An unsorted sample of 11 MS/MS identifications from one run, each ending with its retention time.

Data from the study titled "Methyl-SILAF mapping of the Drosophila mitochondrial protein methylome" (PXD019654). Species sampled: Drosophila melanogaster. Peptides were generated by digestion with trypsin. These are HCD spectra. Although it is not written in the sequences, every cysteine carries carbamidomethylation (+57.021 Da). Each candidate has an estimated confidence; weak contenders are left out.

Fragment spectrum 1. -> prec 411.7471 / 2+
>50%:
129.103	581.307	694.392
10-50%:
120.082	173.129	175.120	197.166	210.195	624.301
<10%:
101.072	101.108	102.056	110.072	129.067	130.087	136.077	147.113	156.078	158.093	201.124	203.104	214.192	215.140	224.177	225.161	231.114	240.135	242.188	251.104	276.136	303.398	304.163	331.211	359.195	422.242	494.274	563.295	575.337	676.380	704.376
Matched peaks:
m/z 175.120: y1+
m/z 331.211: y3+
m/z 494.274: y4+
m/z 581.307: y5+
m/z 694.392: y6+
m/z 242.188: b2+
m/z 158.093: y1-NH3+
m/z 563.295: y5-H2O+
m/z 676.380: y6-H2O+
m/z 224.177: b2-H2O+
m/z 225.161: b2-NH3+
m/z 101.108: a1+
m/z 214.192: a2+
m/z 173.129: int(IS-CO)
m/z 201.124: int(IS)
m/z 251.104: int(SY)
m/z 136.077: imm Y
Suggested sequence: KISYVGR (0.99)
Retention time: 48.2 min

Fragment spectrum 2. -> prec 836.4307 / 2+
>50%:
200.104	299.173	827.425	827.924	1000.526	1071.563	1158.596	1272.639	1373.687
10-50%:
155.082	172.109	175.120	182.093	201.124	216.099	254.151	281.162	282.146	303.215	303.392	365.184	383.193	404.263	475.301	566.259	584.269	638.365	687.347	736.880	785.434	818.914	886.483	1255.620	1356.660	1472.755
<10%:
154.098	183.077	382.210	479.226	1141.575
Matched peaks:
m/z 175.120: y1+
m/z 303.215: y2+
m/z 404.263: y3+
m/z 475.301: y4+
m/z 638.365: y5+
m/z 785.434: y6+
m/z 886.483: y7+
m/z 1000.526: y8+
m/z 1071.563: y9+
m/z 1158.596: y10+
m/z 1272.639: y11+
m/z 1373.687: y12+
m/z 687.347: y12++
m/z 1472.755: y13+
m/z 736.880: y13++
m/z 200.104: b2+
m/z 299.173: b3+
m/z 1141.575: y10-NH3+
m/z 1255.620: y11-NH3+
m/z 1356.660: y12-NH3+
m/z 182.093: b2-H2O+
m/z 183.077: b2-NH3+
m/z 281.162: b3-H2O+
m/z 282.146: b3-NH3+
m/z 382.210: b4-H2O+
m/z 383.193: b4-NH3+
m/z 584.269: b6-NH3+
m/z 172.109: a2+
m/z 827.425: parent-H2O++
m/z 827.924: parent-NH3++
m/z 201.124: int(VT)
m/z 216.099: int(TN)
Suggested sequence: QAVTNSANTFYATKR (0.99)
Retention time: 66.7 min

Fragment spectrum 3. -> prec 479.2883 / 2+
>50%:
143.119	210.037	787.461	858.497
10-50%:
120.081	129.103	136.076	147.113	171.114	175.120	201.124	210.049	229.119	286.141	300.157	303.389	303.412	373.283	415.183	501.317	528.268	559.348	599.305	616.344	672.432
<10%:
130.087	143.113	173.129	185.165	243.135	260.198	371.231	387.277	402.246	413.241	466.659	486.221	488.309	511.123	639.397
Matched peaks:
m/z 147.113: y1+
m/z 260.198: y2+
m/z 373.283: y3+
m/z 488.309: y4+
m/z 559.348: y5+
m/z 672.432: y6+
m/z 787.461: y7+
m/z 858.497: y8+
m/z 171.114: b2+
m/z 286.141: b3+
m/z 129.103: y1-H2O+
m/z 130.087: y1-NH3+
m/z 143.119: a2+
m/z 201.124: int(DI-CO)
m/z 229.119: int(DI)
m/z 300.157: int(ADI)
m/z 413.241: int(IADL)
m/z 415.183: int(DIAD)
Suggested sequence: VADIADLLK (0.99)
Retention time: 117.2 min

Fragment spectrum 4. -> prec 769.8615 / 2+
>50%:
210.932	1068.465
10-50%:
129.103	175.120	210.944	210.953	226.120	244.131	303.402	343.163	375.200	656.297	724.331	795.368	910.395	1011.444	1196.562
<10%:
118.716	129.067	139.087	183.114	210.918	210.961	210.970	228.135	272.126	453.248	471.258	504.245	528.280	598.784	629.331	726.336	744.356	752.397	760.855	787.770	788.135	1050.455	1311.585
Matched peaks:
m/z 175.120: y1+
m/z 375.200: y3+
m/z 504.245: y4+
m/z 724.331: y6+
m/z 795.368: y7+
m/z 910.395: y8+
m/z 1011.444: y9+
m/z 1068.465: y10+
m/z 1196.562: y11+
m/z 598.784: y11++
m/z 1311.585: y12+
m/z 656.297: y12++
m/z 129.067: b2+
m/z 228.135: b3+
m/z 343.163: b4+
m/z 471.258: b5+
m/z 528.280: b6+
m/z 629.331: b7+
m/z 744.356: b8+
m/z 1050.455: y10-H2O+
m/z 453.248: b5-H2O+
m/z 760.855: parent-H2O++
m/z 244.131: int(DK)
m/z 272.126: int(GVD)
Suggested sequence: AGVDKGTDAGYEAER (0.99)
Retention time: 49.7 min

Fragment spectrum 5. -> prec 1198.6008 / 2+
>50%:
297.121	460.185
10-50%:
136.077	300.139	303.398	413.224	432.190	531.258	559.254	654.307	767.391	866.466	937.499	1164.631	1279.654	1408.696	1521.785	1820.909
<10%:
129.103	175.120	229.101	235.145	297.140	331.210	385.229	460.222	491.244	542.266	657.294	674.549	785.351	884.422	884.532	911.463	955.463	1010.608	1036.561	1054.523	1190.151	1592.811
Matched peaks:
m/z 175.120: y1+
m/z 331.210: y3+
m/z 491.244: y4+
m/z 654.307: y5+
m/z 767.391: y6+
m/z 866.466: y7+
m/z 937.499: y8+
m/z 1036.561: y9+
m/z 1164.631: y10+
m/z 1279.654: y11+
m/z 1408.696: y12+
m/z 1521.785: y13+
m/z 1592.811: y14+
m/z 1820.909: y16+
m/z 297.121: b3-NH3+
m/z 460.185: b4-NH3+
m/z 559.254: b5-NH3+
m/z 229.101: int(PM)
m/z 300.139: int(PMA)
m/z 413.224: int(PMAI)
m/z 542.266: int(PMAIE)
m/z 657.294: int(PMAIED)
m/z 136.077: imm Y
Suggested sequence: QGQYVPMAIEDQVAVIYCGVR (0.99)
Retention time: 141.7 min

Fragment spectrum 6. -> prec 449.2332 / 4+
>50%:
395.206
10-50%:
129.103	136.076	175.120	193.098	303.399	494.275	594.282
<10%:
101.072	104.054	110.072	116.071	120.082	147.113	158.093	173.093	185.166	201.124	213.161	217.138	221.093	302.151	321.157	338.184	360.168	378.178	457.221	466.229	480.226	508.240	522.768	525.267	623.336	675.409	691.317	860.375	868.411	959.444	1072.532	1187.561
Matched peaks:
m/z 175.120: y1+
m/z 338.184: y2+
m/z 395.206: y3+
m/z 494.275: y4+
m/z 173.093: b2+
m/z 457.221: b4+
m/z 860.375: b7+
m/z 959.444: b8+
m/z 480.226: b8++
m/z 1072.532: b9+
m/z 1187.561: b10+
m/z 594.282: b10++
m/z 158.093: y1-NH3+
m/z 321.157: y2-NH3+
m/z 378.178: y3-NH3+
m/z 302.151: b3-H2O+
m/z 185.166: int(VI-CO)
m/z 193.098: int(GY-CO)
m/z 213.161: int(VI)
m/z 221.093: int(GY)
m/z 110.072: imm H
m/z 120.082: imm F
m/z 136.076: imm Y
Suggested sequence: ATFHKDCVIDLVGYR (0.99)
Retention time: 98.1 min

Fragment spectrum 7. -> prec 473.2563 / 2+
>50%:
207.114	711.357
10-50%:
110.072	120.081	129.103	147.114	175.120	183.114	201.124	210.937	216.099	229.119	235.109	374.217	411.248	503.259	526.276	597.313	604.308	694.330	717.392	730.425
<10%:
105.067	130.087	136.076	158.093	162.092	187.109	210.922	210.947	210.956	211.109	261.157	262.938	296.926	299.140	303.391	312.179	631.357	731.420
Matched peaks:
m/z 175.120: y1+
m/z 374.217: y3+
m/z 503.259: y4+
m/z 604.308: y5+
m/z 717.392: y6+
m/z 229.119: b2+
m/z 158.093: y1-NH3+
m/z 211.109: b2-H2O+
m/z 201.124: a2+
Suggested sequence: EVLTEQAR (0.99)
Likely also present: SFNADVHR, charge 2, m/z 473.23; its peaks: b2+ 235.109, y2+ 312.179, y3+ 411.248, y4+ 526.276, y5+ 597.313, y6+ 711.357
Retention time: 50.5 min

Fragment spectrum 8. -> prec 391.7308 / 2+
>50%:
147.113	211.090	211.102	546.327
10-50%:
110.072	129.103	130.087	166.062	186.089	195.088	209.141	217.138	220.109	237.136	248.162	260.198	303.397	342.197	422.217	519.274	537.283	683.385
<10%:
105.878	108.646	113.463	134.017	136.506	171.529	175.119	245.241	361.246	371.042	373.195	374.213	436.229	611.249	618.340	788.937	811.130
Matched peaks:
m/z 147.113: y1+
m/z 248.162: y2+
m/z 361.246: y3+
m/z 546.327: y5+
m/z 683.385: y6+
m/z 342.197: y6++
m/z 237.136: b2+
m/z 422.217: b4+
m/z 129.103: y1-H2O+
m/z 130.087: y1-NH3+
m/z 618.340: b6-H2O+
m/z 209.141: a2+
m/z 186.089: int(GQ)
m/z 195.088: int(HG)
m/z 436.229: int(HGQL)
m/z 110.072: imm H
Suggested sequence: VHGQLTK (0.99)
Retention time: 32.9 min

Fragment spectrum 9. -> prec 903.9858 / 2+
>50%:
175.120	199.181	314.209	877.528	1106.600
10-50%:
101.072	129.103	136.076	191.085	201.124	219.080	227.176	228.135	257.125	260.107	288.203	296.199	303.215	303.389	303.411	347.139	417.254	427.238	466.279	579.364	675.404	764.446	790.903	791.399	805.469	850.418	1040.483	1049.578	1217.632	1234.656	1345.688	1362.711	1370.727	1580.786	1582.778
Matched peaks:
m/z 175.120: y1+
m/z 303.215: y2+
m/z 466.279: y3+
m/z 579.364: y4+
m/z 764.446: y6+
m/z 877.528: y7+
m/z 1049.578: y9+
m/z 1106.600: y10+
m/z 1234.656: y11+
m/z 1362.711: y12+
m/z 1580.786: y14+
m/z 790.903: y14++
m/z 227.176: b2+
m/z 314.209: b3+
m/z 1217.632: y11-NH3+
m/z 1345.688: y12-NH3+
m/z 296.199: b3-H2O+
m/z 427.238: b4-H2O+
m/z 199.181: a2+
m/z 191.085: int(SM-CO)
m/z 201.124: int(IS)
m/z 219.080: int(SM)
m/z 257.125: int(QQ)
m/z 260.107: int(MQ)
m/z 347.139: int(SMQ)
m/z 101.072: imm Q
m/z 136.076: imm Y
m/z 791.399: y14++ iso1
Suggested sequence: IISMQQGGDLGQIYKR (0.99)
Retention time: 93.8 min

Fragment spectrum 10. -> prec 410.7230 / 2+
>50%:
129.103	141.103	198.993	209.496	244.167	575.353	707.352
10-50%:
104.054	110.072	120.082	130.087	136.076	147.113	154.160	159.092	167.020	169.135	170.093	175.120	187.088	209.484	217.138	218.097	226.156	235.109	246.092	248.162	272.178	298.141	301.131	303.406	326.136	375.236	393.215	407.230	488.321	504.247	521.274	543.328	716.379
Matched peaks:
m/z 175.120: y1+
m/z 375.236: y3+
m/z 488.321: y4+
m/z 575.353: y5+
m/z 246.092: b2+
m/z 218.097: a2+
m/z 104.054: imm M
Suggested sequence: NMSISLR (0.90)
Retention time: 80.0 min

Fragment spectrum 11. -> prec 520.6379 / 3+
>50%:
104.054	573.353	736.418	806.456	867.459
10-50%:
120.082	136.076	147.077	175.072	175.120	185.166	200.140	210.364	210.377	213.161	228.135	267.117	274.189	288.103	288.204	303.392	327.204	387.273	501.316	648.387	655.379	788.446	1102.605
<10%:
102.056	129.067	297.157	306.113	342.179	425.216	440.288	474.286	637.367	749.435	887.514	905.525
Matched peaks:
m/z 175.120: y1+
m/z 288.204: y2+
m/z 387.273: y3+
m/z 501.316: y4+
m/z 648.387: y5+
m/z 749.435: y6+
m/z 806.456: y7+
m/z 905.525: y8+
m/z 213.161: b2+
m/z 327.204: b3+
m/z 440.288: b4+
m/z 655.379: b6+
m/z 788.446: y7-H2O+
m/z 887.514: y8-H2O+
m/z 1102.605: y10-H2O+
m/z 637.367: b6-H2O+
m/z 185.166: a2+
m/z 200.140: int(IN-CO)
m/z 228.135: int(IN)
m/z 342.179: int(NIN)
m/z 120.082: imm F
Suggested sequence: VININTVGTFNVIR (0.99)
Likely also present: SSMYWLRV, charge 2, m/z 521.27; its peaks: b2+ 175.072, y2+ 274.189, b3+ 306.113, y4+ 573.353, y5+ 736.418, y6+ 867.459
Retention time: 121.1 min